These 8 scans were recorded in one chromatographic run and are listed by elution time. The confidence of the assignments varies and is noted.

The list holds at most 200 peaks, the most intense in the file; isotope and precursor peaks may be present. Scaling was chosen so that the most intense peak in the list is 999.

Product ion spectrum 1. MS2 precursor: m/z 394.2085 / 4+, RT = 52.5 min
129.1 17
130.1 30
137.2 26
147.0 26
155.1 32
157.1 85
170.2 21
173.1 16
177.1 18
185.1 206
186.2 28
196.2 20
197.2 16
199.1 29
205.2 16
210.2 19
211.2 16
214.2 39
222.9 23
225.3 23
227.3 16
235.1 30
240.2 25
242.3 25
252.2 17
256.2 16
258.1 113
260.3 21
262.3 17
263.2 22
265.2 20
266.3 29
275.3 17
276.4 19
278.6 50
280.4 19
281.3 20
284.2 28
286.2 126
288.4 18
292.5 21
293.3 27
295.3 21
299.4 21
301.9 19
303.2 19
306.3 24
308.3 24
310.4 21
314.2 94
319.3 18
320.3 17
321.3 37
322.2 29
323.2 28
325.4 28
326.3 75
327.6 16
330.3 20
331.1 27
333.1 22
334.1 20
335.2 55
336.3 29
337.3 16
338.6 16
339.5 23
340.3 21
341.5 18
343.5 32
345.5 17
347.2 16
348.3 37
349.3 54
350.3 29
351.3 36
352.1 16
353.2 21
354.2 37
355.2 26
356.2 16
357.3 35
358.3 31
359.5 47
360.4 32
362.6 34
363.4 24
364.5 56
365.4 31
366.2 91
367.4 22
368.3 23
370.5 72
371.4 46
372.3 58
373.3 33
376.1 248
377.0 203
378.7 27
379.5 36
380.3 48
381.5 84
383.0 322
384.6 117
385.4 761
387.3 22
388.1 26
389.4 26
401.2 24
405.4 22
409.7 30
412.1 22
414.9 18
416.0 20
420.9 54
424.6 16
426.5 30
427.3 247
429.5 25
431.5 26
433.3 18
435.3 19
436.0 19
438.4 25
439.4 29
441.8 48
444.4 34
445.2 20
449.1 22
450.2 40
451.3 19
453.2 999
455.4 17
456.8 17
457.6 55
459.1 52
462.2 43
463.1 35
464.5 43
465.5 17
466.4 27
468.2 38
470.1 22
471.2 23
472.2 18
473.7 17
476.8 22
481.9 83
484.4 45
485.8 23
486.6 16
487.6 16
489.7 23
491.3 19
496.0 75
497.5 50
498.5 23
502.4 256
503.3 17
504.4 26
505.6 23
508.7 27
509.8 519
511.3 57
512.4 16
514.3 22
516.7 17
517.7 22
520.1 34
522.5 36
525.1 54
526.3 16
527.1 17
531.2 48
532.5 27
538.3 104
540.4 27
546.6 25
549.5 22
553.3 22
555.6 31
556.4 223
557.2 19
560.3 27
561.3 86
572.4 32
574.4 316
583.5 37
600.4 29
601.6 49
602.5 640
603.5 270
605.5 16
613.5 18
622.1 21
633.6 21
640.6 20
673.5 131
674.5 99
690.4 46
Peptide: THNMK[Label:13C(6)15N(2)]DGIIELER[Label:13C(6)15N(4)] [firm]
PTMs: a heavy SILAC label on K5 and a heavy SILAC label on R13
Precursor error: -0.0 ppm
Order taken from the database: T1-N3, M4-I8
Fragment matches: 185.1 -> y1; 314.2 -> y2; 353.2 -> b3; 427.3 -> y3; 453.2 -> b8++; 509.8 -> b9++; 538.3 -> y4-H2O; 556.4 -> y4; 557.2 -> y4 M+1; 574.4 -> b10++; 602.5 -> y10-H2O++ or b5-H2O

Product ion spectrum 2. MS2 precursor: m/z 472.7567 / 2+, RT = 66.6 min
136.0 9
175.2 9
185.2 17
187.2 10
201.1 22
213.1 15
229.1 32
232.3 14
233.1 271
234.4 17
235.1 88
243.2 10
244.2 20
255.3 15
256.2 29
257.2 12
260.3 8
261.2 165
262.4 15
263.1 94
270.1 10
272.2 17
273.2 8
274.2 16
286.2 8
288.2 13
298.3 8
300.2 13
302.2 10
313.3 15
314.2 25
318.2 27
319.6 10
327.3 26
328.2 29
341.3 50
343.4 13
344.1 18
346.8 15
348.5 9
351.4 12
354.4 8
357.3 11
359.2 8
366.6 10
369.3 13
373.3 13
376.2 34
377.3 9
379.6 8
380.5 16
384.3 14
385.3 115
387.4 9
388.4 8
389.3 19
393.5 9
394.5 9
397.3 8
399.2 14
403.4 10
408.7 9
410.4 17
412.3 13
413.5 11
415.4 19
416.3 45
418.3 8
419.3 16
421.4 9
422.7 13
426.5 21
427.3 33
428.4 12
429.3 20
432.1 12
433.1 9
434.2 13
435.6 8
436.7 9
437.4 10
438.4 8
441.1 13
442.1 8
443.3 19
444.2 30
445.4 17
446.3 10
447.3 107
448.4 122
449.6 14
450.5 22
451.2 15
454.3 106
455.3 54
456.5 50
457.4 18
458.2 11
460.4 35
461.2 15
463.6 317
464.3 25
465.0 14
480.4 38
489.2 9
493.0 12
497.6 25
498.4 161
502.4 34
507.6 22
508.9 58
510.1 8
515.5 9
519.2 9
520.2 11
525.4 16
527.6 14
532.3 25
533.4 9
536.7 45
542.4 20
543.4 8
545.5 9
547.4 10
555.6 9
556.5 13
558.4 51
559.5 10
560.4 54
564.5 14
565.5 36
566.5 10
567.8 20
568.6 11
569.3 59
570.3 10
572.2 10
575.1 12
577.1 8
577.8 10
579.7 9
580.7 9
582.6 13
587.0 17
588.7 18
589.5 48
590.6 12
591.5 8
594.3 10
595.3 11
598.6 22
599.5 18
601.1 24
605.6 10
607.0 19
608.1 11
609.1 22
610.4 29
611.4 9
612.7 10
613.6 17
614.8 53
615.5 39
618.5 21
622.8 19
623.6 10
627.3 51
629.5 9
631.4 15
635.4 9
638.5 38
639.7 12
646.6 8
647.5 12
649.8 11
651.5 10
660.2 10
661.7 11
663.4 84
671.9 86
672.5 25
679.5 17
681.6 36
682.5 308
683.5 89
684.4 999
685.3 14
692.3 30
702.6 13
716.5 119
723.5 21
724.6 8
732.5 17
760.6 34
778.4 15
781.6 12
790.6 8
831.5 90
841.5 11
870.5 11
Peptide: LFGEIAER[Label:13C(6)15N(4)] [firm]
PTMs: a heavy SILAC label on R8
Precursor error: -1.5 ppm
Order taken from the database: none
Fragment matches: 233.1 -> a2; 261.2 -> b2; 314.2 -> y2; 318.2 -> b3; 385.3 -> y3; 429.3 -> b4-H2O; 447.3 -> b4; 463.6 -> precursor-H2O++; 480.4 -> y4-H2O; 498.4 -> y4; 532.3 -> a5; 542.4 -> b5-H2O; 543.4 -> b5-H2O M+1; 560.4 -> b5; 610.4 -> y5-NH3; 611.4 -> y5-NH3 M+1; 627.3 -> y5; 684.4 -> y6; 685.3 -> y6 M+1; 760.6 -> b7; 831.5 -> y7

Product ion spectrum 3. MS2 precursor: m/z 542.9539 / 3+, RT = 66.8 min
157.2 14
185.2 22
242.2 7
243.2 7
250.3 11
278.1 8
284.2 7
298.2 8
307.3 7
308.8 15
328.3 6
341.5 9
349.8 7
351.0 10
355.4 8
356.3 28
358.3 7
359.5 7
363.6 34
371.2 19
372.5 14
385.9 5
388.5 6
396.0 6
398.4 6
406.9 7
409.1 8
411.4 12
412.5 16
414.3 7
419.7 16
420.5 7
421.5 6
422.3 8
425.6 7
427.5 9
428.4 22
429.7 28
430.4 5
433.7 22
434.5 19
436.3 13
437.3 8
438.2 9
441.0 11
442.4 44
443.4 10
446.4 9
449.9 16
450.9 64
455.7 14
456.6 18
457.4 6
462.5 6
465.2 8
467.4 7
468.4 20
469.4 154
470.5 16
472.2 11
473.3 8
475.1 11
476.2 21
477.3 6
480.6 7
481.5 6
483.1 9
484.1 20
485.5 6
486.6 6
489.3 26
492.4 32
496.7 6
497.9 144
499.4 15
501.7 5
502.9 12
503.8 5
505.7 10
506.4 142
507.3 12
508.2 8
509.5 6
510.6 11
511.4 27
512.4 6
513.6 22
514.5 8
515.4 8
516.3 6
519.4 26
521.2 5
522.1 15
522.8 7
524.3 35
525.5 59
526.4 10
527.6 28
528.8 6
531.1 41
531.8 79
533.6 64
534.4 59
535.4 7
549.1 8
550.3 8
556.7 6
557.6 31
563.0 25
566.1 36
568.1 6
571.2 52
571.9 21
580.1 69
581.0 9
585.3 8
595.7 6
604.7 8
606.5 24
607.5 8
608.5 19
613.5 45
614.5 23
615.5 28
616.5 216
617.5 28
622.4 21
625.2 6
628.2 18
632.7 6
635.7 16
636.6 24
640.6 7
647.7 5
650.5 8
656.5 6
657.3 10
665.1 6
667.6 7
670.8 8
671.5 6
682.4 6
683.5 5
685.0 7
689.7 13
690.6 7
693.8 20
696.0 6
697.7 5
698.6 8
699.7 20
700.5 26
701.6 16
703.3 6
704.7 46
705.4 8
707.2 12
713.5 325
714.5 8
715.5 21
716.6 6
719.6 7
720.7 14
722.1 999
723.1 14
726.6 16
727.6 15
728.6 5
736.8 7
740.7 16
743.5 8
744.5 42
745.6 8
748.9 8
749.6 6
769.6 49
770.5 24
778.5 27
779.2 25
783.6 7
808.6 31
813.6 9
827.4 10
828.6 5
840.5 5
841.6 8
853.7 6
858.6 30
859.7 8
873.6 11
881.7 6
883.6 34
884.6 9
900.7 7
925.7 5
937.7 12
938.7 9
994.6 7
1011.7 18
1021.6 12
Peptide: ALGNHIYNQFINSK[Label:13C(6)15N(2)] [firm]
PTMs: a heavy SILAC label on K14
Precursor error: -0.4 ppm
Order taken from the database: G3-I6, I11-K14
Fragment matches: 185.2 -> b2; 442.4 -> b8++; 469.4 -> y4; 470.5 -> y4 M+1; 506.4 -> b9++; 511.4 -> y8++; 580.1 -> b10++; 606.5 -> b6; 607.5 -> b6 M+1; 616.5 -> y5; 617.5 -> y5 M+1; 722.1 -> y12++; 744.5 -> y6; 745.6 -> y6 M+1; 778.5 -> y13++; 858.6 -> y7; 859.7 -> y7 M+1; 883.6 -> b8; 884.6 -> b8 M+1

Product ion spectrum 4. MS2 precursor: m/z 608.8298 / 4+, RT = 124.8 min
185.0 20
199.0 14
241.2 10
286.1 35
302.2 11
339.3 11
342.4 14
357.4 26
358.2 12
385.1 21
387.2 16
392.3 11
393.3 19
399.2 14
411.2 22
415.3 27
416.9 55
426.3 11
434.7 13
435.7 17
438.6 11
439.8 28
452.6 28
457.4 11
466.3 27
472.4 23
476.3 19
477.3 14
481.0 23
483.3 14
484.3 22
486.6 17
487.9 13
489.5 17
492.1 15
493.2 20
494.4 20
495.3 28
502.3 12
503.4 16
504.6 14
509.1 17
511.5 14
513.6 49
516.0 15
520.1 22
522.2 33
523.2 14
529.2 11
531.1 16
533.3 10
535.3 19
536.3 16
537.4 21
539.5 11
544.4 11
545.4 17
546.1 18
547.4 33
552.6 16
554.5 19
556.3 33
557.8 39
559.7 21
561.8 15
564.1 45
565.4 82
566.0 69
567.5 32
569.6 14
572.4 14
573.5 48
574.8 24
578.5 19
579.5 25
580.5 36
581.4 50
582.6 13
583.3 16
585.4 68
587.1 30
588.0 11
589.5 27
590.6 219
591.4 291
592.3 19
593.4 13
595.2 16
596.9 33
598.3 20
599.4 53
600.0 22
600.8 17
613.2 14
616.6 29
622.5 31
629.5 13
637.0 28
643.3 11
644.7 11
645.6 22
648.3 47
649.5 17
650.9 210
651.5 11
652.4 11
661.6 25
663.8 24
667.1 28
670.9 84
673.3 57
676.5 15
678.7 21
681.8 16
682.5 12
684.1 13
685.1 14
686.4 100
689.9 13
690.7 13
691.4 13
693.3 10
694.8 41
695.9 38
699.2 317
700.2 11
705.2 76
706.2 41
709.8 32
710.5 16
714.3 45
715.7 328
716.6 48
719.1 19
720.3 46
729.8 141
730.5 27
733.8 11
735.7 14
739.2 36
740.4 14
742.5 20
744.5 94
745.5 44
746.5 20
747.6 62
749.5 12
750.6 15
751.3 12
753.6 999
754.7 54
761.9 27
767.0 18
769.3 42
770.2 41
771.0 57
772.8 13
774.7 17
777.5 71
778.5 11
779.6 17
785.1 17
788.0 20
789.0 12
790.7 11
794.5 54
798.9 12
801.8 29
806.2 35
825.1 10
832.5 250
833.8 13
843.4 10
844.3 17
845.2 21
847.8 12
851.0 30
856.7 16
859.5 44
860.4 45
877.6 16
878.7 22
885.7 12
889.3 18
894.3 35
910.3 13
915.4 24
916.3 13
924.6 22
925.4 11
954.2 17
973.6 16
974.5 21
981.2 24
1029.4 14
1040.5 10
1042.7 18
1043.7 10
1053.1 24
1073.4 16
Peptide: MGILGIEMESAGLYLNAIHAGK[Label:13C(6)15N(2)]K[Label:13C(6)15N(2)] [firm]
PTMs: a heavy SILAC label on K22 and a heavy SILAC label on K23
Precursor error: -1.5 ppm
Order taken from the database: M1-G5, M8-E9, S10-A11, G12-I18, H19-K23
Fragment matches: 472.4 -> b5; 556.3 -> y5; 585.4 -> b6; 650.9 -> y12++; 686.4 -> y13++ or a7; 714.3 -> b7; 729.8 -> y14++; 974.5 -> b9

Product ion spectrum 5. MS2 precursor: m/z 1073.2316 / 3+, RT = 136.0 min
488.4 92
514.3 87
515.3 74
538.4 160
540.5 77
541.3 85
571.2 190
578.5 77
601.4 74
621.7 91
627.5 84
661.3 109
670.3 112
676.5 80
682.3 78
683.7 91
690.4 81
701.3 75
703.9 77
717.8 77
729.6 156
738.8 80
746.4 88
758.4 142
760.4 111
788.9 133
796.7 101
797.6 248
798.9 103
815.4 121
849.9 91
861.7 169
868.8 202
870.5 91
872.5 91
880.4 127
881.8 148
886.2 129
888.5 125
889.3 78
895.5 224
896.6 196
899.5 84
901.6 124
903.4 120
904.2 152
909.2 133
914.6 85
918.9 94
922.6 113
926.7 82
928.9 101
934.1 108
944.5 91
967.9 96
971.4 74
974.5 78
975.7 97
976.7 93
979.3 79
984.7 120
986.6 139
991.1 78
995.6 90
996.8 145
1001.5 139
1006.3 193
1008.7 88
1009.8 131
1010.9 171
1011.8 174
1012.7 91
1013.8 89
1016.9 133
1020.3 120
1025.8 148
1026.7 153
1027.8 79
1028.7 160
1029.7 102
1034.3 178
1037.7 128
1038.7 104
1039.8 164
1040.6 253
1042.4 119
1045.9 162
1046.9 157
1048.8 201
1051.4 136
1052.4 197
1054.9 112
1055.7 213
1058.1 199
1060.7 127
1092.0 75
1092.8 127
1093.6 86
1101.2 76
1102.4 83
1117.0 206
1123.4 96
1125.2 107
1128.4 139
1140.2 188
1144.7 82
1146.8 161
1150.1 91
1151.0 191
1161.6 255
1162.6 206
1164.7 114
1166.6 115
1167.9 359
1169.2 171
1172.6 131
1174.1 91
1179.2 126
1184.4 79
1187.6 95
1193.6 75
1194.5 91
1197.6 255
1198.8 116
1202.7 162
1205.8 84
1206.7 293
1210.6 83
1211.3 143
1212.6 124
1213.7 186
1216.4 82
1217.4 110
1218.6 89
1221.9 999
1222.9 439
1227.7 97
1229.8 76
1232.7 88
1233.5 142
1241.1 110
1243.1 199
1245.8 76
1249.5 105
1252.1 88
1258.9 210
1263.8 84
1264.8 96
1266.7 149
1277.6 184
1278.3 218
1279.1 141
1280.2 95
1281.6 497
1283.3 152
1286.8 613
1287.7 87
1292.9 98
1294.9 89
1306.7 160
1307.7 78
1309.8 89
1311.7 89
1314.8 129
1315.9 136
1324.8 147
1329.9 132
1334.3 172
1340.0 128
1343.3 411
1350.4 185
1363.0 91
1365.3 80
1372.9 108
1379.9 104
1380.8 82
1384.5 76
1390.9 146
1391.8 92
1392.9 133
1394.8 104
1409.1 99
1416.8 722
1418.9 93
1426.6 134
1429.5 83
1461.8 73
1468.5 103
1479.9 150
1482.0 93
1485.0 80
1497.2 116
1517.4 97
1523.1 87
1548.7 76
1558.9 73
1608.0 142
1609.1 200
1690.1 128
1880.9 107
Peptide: FK[Label:13C(6)15N(2)]PDVIINTGSAGALDESLNVGDVLISDDVK[Label:13C(6)15N(2)] [speculative]; alternatively FK[Label:13C(6)15N(2)]PDVIINTGSAGALDESLNVGDVIISDDVK[Label:13C(6)15N(2)] [speculative]
Fragment matches (first sequence): 571.2 -> y5; 578.5 -> b5-NH3; 797.6 -> y7; 1092.0 -> y22++; 1167.9 -> y11; 1211.3 -> b24++; 1281.6 -> y12; 1379.9 -> b14; 1380.8 -> b14 M+1; 1394.8 -> y13; 1482.0 -> y14; 1608.0 -> b16

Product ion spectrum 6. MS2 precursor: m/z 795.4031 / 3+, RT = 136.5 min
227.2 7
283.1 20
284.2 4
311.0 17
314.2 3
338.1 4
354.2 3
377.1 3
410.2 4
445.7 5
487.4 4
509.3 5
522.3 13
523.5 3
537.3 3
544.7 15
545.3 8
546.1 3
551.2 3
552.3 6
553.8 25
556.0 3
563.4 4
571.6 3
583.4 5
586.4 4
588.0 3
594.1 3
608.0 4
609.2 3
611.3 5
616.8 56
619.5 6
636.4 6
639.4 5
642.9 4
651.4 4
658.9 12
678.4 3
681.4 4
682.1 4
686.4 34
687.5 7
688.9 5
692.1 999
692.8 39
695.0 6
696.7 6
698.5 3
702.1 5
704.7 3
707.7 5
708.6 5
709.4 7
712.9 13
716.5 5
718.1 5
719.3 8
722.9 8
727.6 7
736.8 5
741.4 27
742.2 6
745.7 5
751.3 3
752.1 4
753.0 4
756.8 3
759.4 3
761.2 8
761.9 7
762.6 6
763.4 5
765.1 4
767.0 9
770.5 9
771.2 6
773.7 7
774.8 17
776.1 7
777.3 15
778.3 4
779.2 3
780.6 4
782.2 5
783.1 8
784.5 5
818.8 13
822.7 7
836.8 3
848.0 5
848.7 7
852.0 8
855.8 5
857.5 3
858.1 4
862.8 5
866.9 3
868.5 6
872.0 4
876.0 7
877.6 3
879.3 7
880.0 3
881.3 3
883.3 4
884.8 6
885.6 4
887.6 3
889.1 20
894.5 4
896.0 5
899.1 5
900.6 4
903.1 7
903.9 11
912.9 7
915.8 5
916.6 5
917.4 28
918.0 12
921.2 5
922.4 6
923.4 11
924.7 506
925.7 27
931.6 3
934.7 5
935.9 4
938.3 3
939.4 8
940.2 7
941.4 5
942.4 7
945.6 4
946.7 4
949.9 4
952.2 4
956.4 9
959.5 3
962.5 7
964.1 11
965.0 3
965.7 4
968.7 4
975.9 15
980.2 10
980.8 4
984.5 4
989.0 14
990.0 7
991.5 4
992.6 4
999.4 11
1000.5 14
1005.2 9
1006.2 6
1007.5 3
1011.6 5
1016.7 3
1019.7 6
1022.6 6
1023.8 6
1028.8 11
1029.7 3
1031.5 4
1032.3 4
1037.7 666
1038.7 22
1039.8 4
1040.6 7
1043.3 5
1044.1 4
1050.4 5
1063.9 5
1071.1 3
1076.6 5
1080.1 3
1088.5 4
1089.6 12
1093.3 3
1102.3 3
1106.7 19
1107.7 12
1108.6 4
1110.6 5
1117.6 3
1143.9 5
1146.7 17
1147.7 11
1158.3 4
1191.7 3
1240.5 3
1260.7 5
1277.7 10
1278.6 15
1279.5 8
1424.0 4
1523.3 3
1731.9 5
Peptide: YFPEPDIVPLYIDDAWK[Label:13C(6)15N(2)]ER[Label:13C(6)15N(4)] [tentative]
Fragment matches: 616.8 -> y15+++; 692.1 -> y17+++; 741.4 -> y18+++; 924.7 -> y15++; 1037.7 -> y17++

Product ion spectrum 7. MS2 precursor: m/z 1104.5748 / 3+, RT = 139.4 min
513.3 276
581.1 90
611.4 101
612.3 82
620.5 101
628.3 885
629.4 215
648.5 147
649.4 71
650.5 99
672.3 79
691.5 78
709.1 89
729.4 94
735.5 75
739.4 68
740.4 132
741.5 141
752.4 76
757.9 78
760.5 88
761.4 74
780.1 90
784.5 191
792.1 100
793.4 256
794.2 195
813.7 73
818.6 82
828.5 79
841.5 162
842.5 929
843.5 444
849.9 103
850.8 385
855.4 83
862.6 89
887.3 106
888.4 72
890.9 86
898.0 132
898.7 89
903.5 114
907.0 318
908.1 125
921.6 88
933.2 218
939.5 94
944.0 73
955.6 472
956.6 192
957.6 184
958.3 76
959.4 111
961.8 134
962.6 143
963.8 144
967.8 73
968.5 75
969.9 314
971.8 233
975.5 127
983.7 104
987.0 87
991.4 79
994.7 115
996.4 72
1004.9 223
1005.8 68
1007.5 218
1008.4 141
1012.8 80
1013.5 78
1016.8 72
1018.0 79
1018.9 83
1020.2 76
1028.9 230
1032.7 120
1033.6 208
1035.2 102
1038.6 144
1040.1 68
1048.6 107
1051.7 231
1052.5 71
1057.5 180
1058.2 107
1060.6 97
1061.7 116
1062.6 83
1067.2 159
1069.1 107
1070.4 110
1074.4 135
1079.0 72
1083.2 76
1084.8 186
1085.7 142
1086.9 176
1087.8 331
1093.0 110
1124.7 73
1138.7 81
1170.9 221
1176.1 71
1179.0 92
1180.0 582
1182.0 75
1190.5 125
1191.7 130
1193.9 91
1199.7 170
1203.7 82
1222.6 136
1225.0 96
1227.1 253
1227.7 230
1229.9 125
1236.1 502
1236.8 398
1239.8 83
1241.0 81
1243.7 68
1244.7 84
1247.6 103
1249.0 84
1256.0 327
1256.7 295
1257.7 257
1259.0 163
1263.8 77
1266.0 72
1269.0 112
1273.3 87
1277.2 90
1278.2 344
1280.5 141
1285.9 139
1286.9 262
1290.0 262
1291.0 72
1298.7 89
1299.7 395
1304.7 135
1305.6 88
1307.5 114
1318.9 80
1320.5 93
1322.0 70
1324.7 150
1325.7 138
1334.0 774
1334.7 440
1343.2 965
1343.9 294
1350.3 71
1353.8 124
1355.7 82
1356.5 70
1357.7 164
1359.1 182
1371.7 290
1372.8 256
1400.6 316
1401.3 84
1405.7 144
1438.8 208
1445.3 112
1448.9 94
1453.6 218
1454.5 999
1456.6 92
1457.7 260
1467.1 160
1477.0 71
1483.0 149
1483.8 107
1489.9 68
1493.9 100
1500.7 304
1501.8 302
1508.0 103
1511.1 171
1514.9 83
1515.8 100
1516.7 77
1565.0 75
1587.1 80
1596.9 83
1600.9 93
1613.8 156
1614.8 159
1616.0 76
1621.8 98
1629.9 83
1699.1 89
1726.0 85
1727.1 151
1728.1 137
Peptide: GIAVGHISPEAASGGPIALIEDGDEITIDLTNR[Label:13C(6)15N(4)] [firm]
PTMs: a heavy SILAC label on R33
Precursor error: +3.2 ppm
Order taken from the database: G1-S8, P9-E10, A11-S13, P16-I17, D22-G23, D24-E25, L30-R33
Fragment matches: 513.3 -> y4; 628.3 -> y5; 629.4 -> y5 M+1; 735.5 -> b8; 741.5 -> y6; 757.9 -> b17++; 793.4 -> b18++; 842.5 -> y7; 843.5 -> y7 M+1; 907.0 -> b20++; 955.6 -> y8; 956.6 -> y8 M+1; 1061.7 -> y20++; 1176.1 -> y23++; 1199.7 -> y10; 1236.1 -> b26++; 1247.6 -> b14; 1304.7 -> b15; 1305.6 -> b15 M+1; 1343.2 -> b28++; 1371.7 -> y12; 1372.8 -> y12 M+1; 1400.6 -> b29++; 1500.7 -> y13; 1501.8 -> y13 M+1; 1613.8 -> y14; 1614.8 -> y14 M+1

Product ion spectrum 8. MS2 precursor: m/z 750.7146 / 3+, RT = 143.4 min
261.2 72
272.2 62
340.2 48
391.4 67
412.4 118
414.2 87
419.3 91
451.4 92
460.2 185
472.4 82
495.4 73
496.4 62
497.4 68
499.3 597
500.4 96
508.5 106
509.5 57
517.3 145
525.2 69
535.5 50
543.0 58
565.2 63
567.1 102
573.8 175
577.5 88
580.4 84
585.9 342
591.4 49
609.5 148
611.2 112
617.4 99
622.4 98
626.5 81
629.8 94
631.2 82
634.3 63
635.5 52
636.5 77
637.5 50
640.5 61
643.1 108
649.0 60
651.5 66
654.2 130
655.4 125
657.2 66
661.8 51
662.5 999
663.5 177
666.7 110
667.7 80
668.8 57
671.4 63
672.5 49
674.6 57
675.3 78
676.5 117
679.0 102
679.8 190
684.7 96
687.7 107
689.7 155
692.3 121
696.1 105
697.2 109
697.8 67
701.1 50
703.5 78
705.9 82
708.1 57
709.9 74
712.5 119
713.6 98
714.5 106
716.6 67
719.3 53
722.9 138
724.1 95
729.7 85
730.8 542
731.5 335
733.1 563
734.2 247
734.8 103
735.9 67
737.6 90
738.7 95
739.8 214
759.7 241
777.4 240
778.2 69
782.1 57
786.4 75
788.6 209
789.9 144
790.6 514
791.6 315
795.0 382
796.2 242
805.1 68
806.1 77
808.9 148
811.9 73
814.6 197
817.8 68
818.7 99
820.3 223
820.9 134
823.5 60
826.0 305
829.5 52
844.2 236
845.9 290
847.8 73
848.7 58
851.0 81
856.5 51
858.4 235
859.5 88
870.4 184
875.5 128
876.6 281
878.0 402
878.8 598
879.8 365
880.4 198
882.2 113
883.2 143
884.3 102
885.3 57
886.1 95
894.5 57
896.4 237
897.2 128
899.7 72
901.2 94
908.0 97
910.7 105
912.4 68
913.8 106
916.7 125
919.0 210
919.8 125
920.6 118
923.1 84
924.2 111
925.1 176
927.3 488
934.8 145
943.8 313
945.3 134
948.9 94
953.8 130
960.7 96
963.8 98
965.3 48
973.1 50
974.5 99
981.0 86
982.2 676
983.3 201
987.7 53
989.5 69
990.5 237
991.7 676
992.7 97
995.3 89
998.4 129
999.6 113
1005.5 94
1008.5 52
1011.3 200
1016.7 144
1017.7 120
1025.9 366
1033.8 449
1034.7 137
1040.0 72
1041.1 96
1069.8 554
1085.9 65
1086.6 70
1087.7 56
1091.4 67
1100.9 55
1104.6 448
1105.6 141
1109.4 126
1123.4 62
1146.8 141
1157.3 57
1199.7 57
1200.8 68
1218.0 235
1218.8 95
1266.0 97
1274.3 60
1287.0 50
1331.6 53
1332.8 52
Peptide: SLAFDTIQDILNEGAYSNLR[Label:13C(6)15N(4)] [firm]
PTMs: a heavy SILAC label on R20
Precursor error: +0.7 ppm
Order taken from the database: S1-L2, D5-D9, N18-R20
Fragment matches: 272.2 -> b3; 412.4 -> y3; 419.3 -> b4; 499.3 -> y4; 500.4 -> y4 M+1; 609.5 -> b11++; 617.4 -> b6-H2O; 662.5 -> y5; 663.5 -> y5 M+1; 666.7 -> b12++; 759.7 -> b14++; 790.6 -> y7; 791.6 -> y7 M+1; 795.0 -> b15++; 876.6 -> b8 or b16++; 916.7 -> y16++; 990.5 -> y17++; 991.7 -> b9; 992.7 -> b9 M+1; 1025.9 -> y18++; 1033.8 -> y9 or b19++; 1104.6 -> b10; 1105.6 -> b10 M+1; 1146.8 -> y10

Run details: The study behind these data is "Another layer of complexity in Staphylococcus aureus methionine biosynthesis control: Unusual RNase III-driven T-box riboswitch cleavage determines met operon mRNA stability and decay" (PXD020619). This sample is of Staphylococcus aureus subsp. aureus str. Newman origin. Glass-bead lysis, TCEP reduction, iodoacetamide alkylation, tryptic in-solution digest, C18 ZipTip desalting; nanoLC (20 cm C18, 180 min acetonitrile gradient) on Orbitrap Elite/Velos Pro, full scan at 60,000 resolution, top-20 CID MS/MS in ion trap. Protein digestion was performed with trypsin. MS2 fragmentation method: CID. Fragments were measured at unit resolution, so match them within 0.5 m/z.